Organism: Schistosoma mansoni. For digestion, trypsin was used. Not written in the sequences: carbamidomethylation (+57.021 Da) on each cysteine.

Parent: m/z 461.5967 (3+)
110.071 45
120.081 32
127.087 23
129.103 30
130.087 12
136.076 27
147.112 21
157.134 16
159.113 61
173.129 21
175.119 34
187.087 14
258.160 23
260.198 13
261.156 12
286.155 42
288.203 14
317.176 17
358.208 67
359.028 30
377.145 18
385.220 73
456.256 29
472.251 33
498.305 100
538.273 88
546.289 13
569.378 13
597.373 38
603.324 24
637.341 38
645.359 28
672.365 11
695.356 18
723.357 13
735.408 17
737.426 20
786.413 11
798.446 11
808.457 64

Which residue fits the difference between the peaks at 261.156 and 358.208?
Subtraction gives 97.052, which matches the residue mass of proline (P) (97.053).

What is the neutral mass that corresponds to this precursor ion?
Using (m/z − 1.00728) × 3, the mass is 1381.768 Da.

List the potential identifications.
RLDLVNSINPGGK (confidence 99%)

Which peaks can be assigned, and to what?
127.09: b2-NH3^2
129.10: y1-H2O
130.09: y1-NH3
147.11: y1
261.16: y3
358.21: y4
385.22: b3
472.25: y5
498.31: b4
569.38: a5
597.37: b5
672.37: y7
786.41: y8
798.45: b7